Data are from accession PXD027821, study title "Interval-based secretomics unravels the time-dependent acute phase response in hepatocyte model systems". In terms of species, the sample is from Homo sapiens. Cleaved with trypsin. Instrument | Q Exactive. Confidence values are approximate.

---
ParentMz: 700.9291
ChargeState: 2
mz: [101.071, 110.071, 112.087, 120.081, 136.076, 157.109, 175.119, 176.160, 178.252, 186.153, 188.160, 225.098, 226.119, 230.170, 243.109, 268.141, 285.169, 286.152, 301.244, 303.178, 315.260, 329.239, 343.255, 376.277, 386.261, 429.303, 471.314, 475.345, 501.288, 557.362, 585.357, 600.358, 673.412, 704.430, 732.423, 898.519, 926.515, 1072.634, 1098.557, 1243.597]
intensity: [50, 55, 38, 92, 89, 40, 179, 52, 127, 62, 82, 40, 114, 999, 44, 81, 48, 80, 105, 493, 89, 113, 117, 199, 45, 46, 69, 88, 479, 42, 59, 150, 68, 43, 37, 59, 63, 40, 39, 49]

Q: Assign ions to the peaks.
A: 101.071 imm Q; 230.170 cleaved tag; 301.244 a1+; 329.239 b1+; 376.277 y1+; 386.261 b2+; 475.345 y2+; 501.288 b3+; 600.358 b4+; 898.519 a7+; 926.515 b7+

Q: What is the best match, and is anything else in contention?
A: [TMT6plex]-VGDVTPQVK[TMT6plex]
Probability: 99%

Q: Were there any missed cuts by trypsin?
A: None.